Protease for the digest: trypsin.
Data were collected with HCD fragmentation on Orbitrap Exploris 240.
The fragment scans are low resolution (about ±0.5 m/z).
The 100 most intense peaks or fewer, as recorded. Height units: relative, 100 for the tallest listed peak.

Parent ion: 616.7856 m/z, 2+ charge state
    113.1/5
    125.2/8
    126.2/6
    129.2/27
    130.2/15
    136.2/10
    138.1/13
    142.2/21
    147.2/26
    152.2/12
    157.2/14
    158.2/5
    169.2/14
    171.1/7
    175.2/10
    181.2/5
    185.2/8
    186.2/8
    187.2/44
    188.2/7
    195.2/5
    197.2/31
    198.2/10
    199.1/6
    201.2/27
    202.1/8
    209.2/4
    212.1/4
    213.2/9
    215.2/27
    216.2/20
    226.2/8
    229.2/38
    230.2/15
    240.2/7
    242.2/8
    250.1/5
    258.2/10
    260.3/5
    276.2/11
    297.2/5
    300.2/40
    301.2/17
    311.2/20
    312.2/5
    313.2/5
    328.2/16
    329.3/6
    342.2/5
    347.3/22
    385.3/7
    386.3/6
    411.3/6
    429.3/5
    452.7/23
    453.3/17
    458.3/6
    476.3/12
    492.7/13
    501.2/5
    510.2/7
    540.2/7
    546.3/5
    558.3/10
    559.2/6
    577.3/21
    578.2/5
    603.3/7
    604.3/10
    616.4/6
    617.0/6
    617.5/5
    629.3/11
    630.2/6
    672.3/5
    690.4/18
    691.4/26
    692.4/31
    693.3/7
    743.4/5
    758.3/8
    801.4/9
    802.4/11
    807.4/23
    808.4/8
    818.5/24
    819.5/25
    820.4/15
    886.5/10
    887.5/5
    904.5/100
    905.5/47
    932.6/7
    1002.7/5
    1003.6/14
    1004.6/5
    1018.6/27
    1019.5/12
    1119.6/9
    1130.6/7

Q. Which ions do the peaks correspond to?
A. 129.2 = y1-H2O, 147.2 = y1, 187.2 = a2, 197.2 = b2-H2O, 215.2 = b2, 258.2 = y2-H2O, 276.2 = y2, 311.2 = b3-H2O, 347.3 = y3, 452.7 = y8++, 458.3 = y4-H2O, 476.3 = y4, 577.3 = y5, 578.2 = y5 iso1, 692.4 = y6, 693.3 = y6 iso1, 807.4 = y7, 808.4 = y7 iso1, 886.5 = b8, 904.5 = y8, 905.5 = y8 iso1, 1018.6 = y9, 1019.5 = y9 iso1, 1119.6 = y10

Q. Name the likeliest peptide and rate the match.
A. LTNPDDTEAEK - 99%

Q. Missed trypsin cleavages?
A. Zero missed sites.

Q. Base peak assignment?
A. m/z 904.5 corresponds to y8, i.e. the last 8 residues (PDDTEAEK), charge 1+.

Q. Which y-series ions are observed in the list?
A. y1, y2, y3, y4, y5, y6, y7, y8, y9 and y10.